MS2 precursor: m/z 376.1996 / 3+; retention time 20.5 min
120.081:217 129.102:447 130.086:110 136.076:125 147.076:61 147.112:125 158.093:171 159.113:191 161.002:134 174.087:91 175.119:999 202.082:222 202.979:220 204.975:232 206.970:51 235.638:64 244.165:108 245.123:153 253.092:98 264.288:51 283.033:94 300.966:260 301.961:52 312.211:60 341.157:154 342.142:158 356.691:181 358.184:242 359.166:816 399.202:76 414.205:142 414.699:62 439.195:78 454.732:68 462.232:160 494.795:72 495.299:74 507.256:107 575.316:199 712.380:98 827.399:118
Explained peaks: 175.119 (y_1 +R) | 462.232 (y_4 +ESA) | 575.316 (y_5 +I) | 712.380 (y_6 +H) | 356.691 (y_6²⁺) | 827.399 (y_7 +D) | 414.205 (y_7²⁺) | 507.256 (y_9²⁺ +SV) | 158.093 (y_1-NH3) | 454.732 (y_8-H2O²⁺) | 439.195 (SVDH internal)
Assignment: ISVDHIESAR - high, 99%
Mods: none
Explained intensity: 33%
Backbone bonds with an ion: 6 of 9
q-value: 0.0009
Order not shown by the fragments: S2-V3, E7-A9

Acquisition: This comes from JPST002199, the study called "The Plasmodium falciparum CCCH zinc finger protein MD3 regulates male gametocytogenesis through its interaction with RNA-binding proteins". Sample details: organism: Plasmodium falciparum. Enzyme used for proteolysis: trypsin. MS2 fragmentation method: HCD.